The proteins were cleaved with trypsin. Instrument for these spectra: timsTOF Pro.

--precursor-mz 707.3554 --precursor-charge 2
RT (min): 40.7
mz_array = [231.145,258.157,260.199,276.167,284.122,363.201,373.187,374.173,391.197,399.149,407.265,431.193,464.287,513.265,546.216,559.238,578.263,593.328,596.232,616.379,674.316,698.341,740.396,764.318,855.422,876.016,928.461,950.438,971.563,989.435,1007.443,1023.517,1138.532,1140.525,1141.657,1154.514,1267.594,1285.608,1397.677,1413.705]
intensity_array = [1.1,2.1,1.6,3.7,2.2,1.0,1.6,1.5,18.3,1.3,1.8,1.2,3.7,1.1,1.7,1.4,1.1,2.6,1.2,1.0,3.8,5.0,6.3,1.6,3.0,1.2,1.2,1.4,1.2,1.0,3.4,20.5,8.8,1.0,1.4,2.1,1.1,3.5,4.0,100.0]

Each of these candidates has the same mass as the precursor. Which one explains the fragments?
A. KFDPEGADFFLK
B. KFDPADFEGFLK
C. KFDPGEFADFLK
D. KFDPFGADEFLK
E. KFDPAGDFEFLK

Candidate B.

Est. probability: 0.99
Fragment ions:
260.199,y2
407.265,y3
464.287,y4
593.328,y5
740.396,y6
855.422,y7
1023.517,y9
1138.532,y10
1285.608,y11
276.167,b2
391.197,b3
674.316,b6
1007.443,b9
1154.514,b10
1267.594,b11
258.157,b2-H2O
373.187,b3-H2O
374.173,b3-NH3
989.435,b9-H2O
363.201,a3
698.341,parent-H2O 2+
1413.705,parent
284.122,DPA internal
399.149,DPAD internal
431.193,FDPA internal